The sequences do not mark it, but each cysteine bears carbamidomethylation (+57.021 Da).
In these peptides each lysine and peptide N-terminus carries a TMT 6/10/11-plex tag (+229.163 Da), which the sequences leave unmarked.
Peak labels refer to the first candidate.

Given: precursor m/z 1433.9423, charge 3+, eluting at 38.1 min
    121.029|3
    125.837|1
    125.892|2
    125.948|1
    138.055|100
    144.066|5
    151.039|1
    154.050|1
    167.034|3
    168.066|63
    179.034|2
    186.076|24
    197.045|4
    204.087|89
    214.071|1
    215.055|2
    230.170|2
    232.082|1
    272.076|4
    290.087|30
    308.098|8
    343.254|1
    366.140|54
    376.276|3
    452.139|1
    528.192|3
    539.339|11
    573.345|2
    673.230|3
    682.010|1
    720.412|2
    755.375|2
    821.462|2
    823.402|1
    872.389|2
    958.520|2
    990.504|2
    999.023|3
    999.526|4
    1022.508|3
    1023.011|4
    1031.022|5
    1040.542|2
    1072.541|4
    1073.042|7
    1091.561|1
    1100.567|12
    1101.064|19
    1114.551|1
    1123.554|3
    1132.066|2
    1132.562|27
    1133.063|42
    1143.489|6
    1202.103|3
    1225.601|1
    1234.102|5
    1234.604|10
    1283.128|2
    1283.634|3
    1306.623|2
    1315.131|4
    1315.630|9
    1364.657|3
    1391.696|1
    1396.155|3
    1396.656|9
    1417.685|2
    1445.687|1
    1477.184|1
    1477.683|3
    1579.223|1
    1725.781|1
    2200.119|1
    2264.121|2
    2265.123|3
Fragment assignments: [(376.276, "y1 +K"), (539.339, "y2 +Y"), (343.254, "b1 +L"), (573.345, "b3 +TE"), (720.412, "b4 +F"), (821.462, "b5 +T"), (958.520, "b6 +H"), (138.055, "oxonium HexNAc fragment"), (144.066, "oxonium HexNAc fragment"), (168.066, "oxonium HexNAc-2H2O"), (186.076, "oxonium HexNAc-H2O"), (204.087, "oxonium HexNAc"), (290.087, "oxonium NeuGc-H2O"), (308.098, "oxonium NeuGc"), (366.140, "oxonium HexHexNAc"), (528.192, "oxonium Hex2HexNAc"), (755.375, "Y1^3+"), (1031.022, "Y0^2+"), (1132.562, "Y1^2+"), (1234.102, "Y2^2+"), (1315.131, "Y3^2+"), (1396.155, "Y4^2+"), (1477.184, "Y5^2+"), (2264.121, "Y1"), (230.170, "intact tag"), (1133.063, "Y1^2+ M+1"), (1234.604, "Y2^2+ M+1"), (1315.630, "Y3^2+ M+1"), (1396.656, "Y4^2+ M+1"), (1477.683, "Y5^2+ M+1"), (2265.123, "Y1 M+1")]
Peptide call: LTEFTHN[Glycan:HexNAc4Hex5NeuGc2]STM[Oxidation]DYK picked at isotope +2, good
Modifications: an N-glycan of composition HexNAc4Hex5NeuGc2 on N7 and oxidation on M10 | Molecular formula: C169[13C]8H279N25[15N]2O92S | Theoretical neutral mass: 4296.7913 Da | Backbone bonds with an ion: 7 of 12 | Source protein: Complement factor H (Cfh, P06909) | Position in protein: 767-779 | Measured neutral mass: 4298.805 Da (M+2 peak) | Order not shown by the fragments: T2-E3, N7-D11

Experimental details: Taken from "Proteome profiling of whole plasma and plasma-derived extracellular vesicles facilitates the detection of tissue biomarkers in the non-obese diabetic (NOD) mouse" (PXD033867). Material from Mus musculus was analysed. Plasma depleted of albumin, transferrin and IgG, TMT 10-plex labelled, peptides fractionated by HiRIEF (IPG 3-10), then LC-MS/MS on Q Exactive HF. Experimental condition: strain: NOD; fraction: HiRIEF fraction 01. The peptides result from digestion with trypsin. MS instrument: Q Exactive HF | fragmentation: HCD.